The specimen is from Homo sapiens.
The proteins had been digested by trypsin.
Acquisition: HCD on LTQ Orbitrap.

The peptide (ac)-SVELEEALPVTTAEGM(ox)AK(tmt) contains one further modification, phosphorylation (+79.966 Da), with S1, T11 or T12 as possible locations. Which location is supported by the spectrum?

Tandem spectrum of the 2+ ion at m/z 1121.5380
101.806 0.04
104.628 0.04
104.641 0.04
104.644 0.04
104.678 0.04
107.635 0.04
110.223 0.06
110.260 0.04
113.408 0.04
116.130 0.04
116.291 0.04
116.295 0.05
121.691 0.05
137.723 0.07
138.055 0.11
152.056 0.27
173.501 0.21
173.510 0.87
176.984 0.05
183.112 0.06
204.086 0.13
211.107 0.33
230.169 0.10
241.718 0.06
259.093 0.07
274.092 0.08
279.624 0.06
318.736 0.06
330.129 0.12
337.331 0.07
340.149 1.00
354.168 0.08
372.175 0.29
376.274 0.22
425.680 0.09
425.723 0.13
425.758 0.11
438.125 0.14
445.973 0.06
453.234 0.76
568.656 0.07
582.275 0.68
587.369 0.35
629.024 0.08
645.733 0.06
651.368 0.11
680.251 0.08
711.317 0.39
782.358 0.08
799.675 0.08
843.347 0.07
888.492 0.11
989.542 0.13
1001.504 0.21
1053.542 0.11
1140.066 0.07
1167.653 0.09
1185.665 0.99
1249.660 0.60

Supporting ion data: b3 at 438.125, y8 at 1053.542 and y10 at 1249.660. Fit: S1, not T11. Placement on S1 fits b3 at 438.125, y8 at 1053.542 and y10 at 1249.660; placement on T12 does not. The modified residue is S1: (ac)-S(ph)VELEEALPVTTAEGM(ox)AK(tmt).

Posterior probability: 0.99
Ion assignments:
ion	m/z
b2-H3PO4	211.107
whole tag	230.169
internal EE	259.093
internal EEA	330.129
b3-H3PO4	340.149
internal ELE	372.175
y1	376.274
b3	438.125
b4-H3PO4	453.234
b5-H3PO4	582.275
y4-CH4SO	587.369
y4	651.368
b5	680.251
b6-H3PO4	711.317
b7-H3PO4	782.358
y7-CH4SO	888.492
y8-CH4SO	989.542
y8	1053.542
y10-CH4SO	1185.665
y10	1249.660